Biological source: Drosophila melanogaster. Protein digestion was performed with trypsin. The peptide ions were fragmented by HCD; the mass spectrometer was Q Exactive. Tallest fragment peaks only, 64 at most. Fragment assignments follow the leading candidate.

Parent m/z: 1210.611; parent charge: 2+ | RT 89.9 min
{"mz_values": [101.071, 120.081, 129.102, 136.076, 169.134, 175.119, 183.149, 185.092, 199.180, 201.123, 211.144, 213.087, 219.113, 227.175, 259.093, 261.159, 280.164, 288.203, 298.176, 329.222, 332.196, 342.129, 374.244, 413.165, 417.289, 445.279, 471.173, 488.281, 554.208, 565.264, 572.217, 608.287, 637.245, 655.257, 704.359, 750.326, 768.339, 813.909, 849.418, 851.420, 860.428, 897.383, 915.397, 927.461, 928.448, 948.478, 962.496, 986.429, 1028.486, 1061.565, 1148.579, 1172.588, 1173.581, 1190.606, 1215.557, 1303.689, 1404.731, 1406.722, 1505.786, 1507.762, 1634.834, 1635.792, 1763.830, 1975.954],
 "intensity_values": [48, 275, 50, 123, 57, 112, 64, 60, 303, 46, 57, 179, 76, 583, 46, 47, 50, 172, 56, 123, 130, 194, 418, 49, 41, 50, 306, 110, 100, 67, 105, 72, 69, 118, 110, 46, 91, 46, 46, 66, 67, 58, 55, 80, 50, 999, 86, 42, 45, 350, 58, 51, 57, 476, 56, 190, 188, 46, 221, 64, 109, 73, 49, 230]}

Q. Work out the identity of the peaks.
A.
y1 +R	175.119
y2 +L	288.203
y4 +AE	488.281
y6 +SE	704.359
y7 +F	851.420
y8 +P	948.478
y9 +L	1061.565
y10 +E	1190.606
y11 +I	1303.689
y12 +T	1404.731
y13 +T	1505.786
y14 +E	1634.834
y17 +PDE	1975.954
b2 +LL	227.175
b3 +F	374.244
b4 +A	445.279
y10-H2O	1172.588
y10-NH3	1173.581
a2	199.180
a4	417.289
int LP-CO	183.149
int PD-CO	185.092
int LP	211.144
int PD	213.087
int FA	219.113
int EE	259.093
int LF	261.159
int LFA	332.196
int PDE	342.129
int APDE	413.165
int PDEE	471.173
int PDEET	572.217
F immonium	120.081

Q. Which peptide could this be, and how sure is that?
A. LLFAPDEETTIELPFSEAELR (99%)

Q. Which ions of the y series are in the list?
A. y1, y2, y4, y6, y7, y8, y9, y10, y11, y12, y13, y14 and y17.

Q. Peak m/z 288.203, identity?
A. For m/z 288.203, the assignment is y2: the last 2 residues (LR), charge 1+.

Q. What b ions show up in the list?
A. b2, b3 and b4.

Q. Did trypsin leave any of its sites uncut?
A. The peptide contains none.